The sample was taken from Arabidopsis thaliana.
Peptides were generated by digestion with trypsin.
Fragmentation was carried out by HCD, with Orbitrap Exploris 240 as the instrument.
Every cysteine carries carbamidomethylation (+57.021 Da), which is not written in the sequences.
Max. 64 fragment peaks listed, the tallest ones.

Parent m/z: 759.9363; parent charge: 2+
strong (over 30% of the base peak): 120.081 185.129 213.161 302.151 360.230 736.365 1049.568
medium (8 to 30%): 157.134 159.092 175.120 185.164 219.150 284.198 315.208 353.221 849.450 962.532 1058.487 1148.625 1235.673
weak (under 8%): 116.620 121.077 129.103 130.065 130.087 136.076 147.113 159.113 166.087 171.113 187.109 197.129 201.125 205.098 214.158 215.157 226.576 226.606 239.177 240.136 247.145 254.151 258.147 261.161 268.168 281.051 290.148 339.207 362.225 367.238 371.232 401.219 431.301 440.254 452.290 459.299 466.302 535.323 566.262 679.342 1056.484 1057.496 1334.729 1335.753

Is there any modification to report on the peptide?
No, none to report.

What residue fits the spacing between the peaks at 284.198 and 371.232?
The difference is 87.034, which corresponds to serine (S), residue mass 87.032.

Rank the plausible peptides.
ALVSVSLIGLFEDR
Match probability: 99%

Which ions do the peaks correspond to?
{"120.08": "immonium F", "157.13": "a2", "159.11": "internal-VS-CO", "171.11": "internal-IG", "175.12": "y1", "185.13": "b2", "185.16": "internal-LV-CO", "187.11": "internal-VS", "201.13": "internal-SL", "213.16": "internal-LV", "261.16": "internal-LF", "284.20": "b3", "290.15": "y2", "353.22": "b4-H2O", "371.23": "b4", "452.29": "b5-H2O", "566.26": "y4", "679.34": "y5", "736.37": "y6", "849.45": "y7", "962.53": "y8", "1049.57": "y9", "1148.63": "y10", "1235.67": "y11", "1334.73": "y12"}

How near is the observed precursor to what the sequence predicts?
The error is +8.4 ppm, given a calculated m/z of 759.9299.

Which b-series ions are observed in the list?
b2, b3 and b4.

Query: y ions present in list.
y1, y2, y4, y5, y6, y7, y8, y9, y10, y11 and y12.